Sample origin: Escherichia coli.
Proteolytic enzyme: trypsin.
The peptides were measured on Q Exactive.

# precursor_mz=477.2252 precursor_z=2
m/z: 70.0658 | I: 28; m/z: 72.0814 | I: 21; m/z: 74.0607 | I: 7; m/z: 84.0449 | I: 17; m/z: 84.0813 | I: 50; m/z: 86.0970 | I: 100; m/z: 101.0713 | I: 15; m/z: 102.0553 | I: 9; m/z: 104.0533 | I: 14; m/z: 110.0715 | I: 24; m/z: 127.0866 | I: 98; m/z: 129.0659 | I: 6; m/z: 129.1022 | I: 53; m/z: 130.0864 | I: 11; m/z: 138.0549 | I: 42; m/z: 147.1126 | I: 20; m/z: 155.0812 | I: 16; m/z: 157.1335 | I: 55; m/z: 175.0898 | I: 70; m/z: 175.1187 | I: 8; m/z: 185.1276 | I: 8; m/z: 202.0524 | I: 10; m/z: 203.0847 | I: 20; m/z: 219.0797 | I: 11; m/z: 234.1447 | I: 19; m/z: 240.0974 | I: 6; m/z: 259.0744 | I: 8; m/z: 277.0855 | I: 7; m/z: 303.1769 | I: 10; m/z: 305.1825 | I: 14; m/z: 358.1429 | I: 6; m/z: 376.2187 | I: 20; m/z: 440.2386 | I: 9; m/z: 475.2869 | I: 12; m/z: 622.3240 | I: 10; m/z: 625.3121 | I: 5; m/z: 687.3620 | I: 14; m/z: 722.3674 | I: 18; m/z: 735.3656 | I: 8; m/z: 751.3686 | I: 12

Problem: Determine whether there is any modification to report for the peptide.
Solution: Yes, the following: oxidation on M4.

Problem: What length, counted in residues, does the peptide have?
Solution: A total of 9 residues.

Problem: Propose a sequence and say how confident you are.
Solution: AMEM[Oxidation]VAASK
Probability correct: 98%
Lower-ranked matches: none in contention

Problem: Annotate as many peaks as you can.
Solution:
- immonium V, 72.0814
- immonium E-H2O, 84.0449
- immonium K-NH3, 84.0813
- immonium E, 102.0553
- immonium M, 104.0533
- y1-H2O, 129.1022
- y1-NH3, 130.0864
- y1, 147.1126
- a2, 175.0898
- b2, 203.0847
- y2, 234.1447
- y3, 305.1825
- y4, 376.2187
- y5, 475.2869
- y6, 622.3240
- y7-CH4SO, 687.3620
- y7, 751.3686

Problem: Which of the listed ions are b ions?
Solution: b2.